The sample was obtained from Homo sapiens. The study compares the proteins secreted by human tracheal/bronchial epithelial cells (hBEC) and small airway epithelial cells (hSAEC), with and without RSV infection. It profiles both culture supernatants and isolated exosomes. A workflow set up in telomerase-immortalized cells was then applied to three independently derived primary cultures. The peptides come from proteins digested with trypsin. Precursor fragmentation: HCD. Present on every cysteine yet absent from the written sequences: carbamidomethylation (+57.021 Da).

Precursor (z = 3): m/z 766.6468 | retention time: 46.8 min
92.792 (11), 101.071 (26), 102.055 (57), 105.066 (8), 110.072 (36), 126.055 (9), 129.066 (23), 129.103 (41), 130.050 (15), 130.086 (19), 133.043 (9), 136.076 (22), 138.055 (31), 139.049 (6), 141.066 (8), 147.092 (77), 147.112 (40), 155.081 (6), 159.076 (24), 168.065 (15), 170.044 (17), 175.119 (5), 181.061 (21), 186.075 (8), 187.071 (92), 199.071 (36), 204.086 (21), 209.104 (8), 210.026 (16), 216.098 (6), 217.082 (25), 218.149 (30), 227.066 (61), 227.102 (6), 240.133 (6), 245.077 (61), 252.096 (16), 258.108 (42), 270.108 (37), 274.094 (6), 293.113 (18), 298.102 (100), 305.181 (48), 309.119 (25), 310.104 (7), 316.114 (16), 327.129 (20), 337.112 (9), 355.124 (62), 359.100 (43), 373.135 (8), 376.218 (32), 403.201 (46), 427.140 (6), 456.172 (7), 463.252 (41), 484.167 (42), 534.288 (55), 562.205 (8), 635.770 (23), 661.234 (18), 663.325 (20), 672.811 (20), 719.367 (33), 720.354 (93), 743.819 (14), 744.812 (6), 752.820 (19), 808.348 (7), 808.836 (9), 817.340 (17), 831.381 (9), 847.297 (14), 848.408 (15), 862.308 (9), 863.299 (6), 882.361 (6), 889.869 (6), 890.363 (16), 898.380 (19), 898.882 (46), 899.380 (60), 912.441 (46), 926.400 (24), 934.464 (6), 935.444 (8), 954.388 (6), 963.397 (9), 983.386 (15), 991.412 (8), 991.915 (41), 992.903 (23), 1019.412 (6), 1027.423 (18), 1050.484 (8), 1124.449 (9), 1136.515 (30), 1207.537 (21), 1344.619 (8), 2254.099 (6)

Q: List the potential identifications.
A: {"EDAGEYECHASNSQGQ(deam)ASASAK": 0.95}

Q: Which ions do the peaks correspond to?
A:
- immonium Q, 101.071
- a1, 102.055
- immonium H, 110.072
- internal-AG, 129.066
- y1-H2O, 129.103
- y1-NH3, 130.086
- immonium C(cam), 133.043
- immonium Y, 136.076
- internal-AS-H2O, 141.066
- y1, 147.112
- internal-AS, 159.076
- internal-DA, 187.071
- internal-HA, 209.104
- internal-SQ, 216.098
- a2, 217.082
- y2, 218.149
- b2-H2O, 227.066
- b2, 245.077
- internal-AGE, 258.108
- internal-EY, 293.113
- b3-H2O, 298.102
- y3, 305.181
- b3, 316.114
- b4-H2O, 355.124
- b4, 373.135
- y4, 376.218
- internal-ECH, 427.140
- y5, 463.252
- b5-H2O, 484.167
- y6, 534.288
- y7, 663.325
- y14²⁺, 672.811
- y8, 720.354
- y15-H2O²⁺, 743.819
- y15²⁺, 752.820
- y16-H2O²⁺, 808.348
- y16-NH3²⁺, 808.836
- y16²⁺, 817.340
- y9-NH3, 831.381
- y9, 848.408
- y17-H2O²⁺, 889.869
- y17-NH3²⁺, 890.363
- y17²⁺, 898.882
- y17²⁺+i, 899.380
- y10, 935.444
- y18-H2O²⁺, 954.388
- y18²⁺, 963.397
- y19-NH3²⁺, 983.386
- y19²⁺, 991.915
- y20²⁺, 1027.423
- y12, 1136.515
- y13, 1207.537
- y14, 1344.619

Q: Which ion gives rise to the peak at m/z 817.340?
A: It is y16²⁺ at m/z 817.340: the last 16 residues (ECHASNSQGQASASAK), charge 2+.